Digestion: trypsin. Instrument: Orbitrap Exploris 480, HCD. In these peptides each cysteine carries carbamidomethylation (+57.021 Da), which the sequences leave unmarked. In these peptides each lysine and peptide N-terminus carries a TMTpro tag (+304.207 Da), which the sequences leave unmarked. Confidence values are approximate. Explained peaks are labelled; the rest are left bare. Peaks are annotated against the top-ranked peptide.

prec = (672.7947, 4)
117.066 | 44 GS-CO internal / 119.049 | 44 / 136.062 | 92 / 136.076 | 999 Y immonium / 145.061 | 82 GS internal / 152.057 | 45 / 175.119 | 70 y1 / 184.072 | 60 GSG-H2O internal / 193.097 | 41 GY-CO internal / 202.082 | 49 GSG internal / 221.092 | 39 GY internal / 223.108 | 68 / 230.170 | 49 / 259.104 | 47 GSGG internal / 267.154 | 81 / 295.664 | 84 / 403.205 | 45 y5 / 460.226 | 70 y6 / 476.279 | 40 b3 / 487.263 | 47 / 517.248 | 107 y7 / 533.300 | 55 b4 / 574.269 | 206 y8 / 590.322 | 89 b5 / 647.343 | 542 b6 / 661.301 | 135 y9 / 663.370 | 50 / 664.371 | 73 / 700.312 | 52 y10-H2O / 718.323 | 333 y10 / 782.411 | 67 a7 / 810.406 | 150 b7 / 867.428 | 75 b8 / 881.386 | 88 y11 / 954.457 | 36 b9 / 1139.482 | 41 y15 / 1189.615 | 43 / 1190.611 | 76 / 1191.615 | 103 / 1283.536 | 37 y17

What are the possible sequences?
GGGGGGYGSGGSSYGSGGGSYGSGGGGGGGR - confident, 99%